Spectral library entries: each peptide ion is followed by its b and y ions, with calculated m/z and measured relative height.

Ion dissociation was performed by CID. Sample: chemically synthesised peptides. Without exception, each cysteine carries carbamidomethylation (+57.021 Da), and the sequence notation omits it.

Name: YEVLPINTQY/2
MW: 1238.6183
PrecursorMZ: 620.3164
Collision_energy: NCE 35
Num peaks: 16
182.08 6 y1
293.11 12 b2
310.14 4 y2
392.18 27 b3
411.19 15 y3
505.27 62 b4
525.23 10 y4
602.32 25 b5
638.31 2 y5
715.40 11 b6
735.37 100 y6
829.45 11 b7
848.45 7 y7
930.49 2 b8
947.52 3 y8
1058.55 20 b9

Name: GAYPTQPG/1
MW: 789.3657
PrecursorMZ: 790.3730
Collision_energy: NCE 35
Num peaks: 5
490.23 2 b5
499.25 27 y5
618.29 100 b6
662.31 6 y6
715.34 1 b7

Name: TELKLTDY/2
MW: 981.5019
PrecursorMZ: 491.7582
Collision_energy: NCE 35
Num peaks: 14
182.08 12 y1
231.10 47 b2
297.11 13 y2
344.18 7 b3
398.16 3 y3
401.22 6 b7^2
472.28 3 b4
511.24 4 y4
585.36 4 b5
639.33 19 y5
686.41 14 b6
752.42 100 y6
801.44 27 b7
881.46 2 y7

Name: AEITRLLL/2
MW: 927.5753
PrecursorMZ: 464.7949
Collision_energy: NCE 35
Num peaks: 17
132.10 2 y1
201.09 26 b2
245.19 10 y2
286.16 3 b5^2
314.17 10 b3
342.71 8 b6^2
358.27 16 y3
364.76 13 y6^2
399.25 100 b7^2
415.22 4 b4
429.28 2 y7^2
514.37 6 y4
571.32 23 b5
615.42 29 y5
684.40 32 b6
728.50 56 y6
797.49 63 b7